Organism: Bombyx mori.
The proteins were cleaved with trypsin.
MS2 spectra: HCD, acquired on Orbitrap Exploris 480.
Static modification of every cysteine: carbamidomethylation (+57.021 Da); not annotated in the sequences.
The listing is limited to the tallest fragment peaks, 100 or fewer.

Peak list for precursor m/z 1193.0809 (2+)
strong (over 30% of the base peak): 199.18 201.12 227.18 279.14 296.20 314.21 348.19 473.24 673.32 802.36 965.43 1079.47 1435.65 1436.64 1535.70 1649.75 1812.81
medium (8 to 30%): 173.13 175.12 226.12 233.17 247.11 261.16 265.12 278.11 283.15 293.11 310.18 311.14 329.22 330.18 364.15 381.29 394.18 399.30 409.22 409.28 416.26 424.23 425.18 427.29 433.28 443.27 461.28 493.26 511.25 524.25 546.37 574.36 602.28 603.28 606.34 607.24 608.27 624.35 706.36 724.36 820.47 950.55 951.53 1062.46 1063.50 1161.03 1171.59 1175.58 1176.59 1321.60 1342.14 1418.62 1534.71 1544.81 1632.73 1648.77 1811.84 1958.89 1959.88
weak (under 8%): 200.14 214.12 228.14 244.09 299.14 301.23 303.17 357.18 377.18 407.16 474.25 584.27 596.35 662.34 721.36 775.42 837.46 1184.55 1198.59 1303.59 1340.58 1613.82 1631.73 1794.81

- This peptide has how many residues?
  Its length is 19 residues.

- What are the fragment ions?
  310.18 (y2 +YK), 473.24 (y3 +Y), 602.28 (y4 +E), 673.32 (y5 +A), 802.36 (y6 +E), 965.43 (y7 +Y), 1079.47 (y8 +N), 1321.60 (y10 +EI), 1435.65 (y11 +N), 1534.71 (y12 +V), 1958.89 (y15 +FYN), 227.18 (b2 +IL), 314.21 (b3 +S), 427.29 (b4 +L), 574.36 (b5 +F), 950.55 (b8 +YNV), 584.27 (y4-H2O), 1303.59 (y10-H2O), 1418.62 (y11-NH3), 1631.73 (y13-NH3), 296.20 (b3-H2O), 409.28 (b4-H2O), 1176.59 (b10-NH3), 199.18 (a2), 399.30 (a4), 546.37 (a5), 173.13 (int LS-CO), 200.14 (int IN-CO), 201.12 (int LS), 214.12 (int NV), 228.14 (int IN), 233.17 (int LF-CO), 244.09 (int NE), 261.16 (int LF), 265.12 (int YE-CO), 278.11 (int YN), 283.15 (int FY-CO), 293.11 (int YE), 311.14 (int FY), 330.18 (int SLF-H2O), 348.19 (int SLF), 357.18 (int NEI), 377.18 (int YNV), 407.16 (int NYE), 424.23 (int LFY), 461.28 (int LSLF), 1535.70 (y12 isotope), 1632.73 (y13-NH3 isotope)

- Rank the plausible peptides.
  ILSLFYNVNEINYEAEYYK
Confidence in the match: probable, 90%

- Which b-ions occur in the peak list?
  b2, b3, b4, b5 and b8.

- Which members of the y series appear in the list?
  y2, y3, y4, y5, y6, y7, y8, y10, y11, y12 and y15.

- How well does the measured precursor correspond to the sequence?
  By calculation the m/z is 1193.0861, which means an error of -4.4 ppm.

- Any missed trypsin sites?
  No missed cleavages.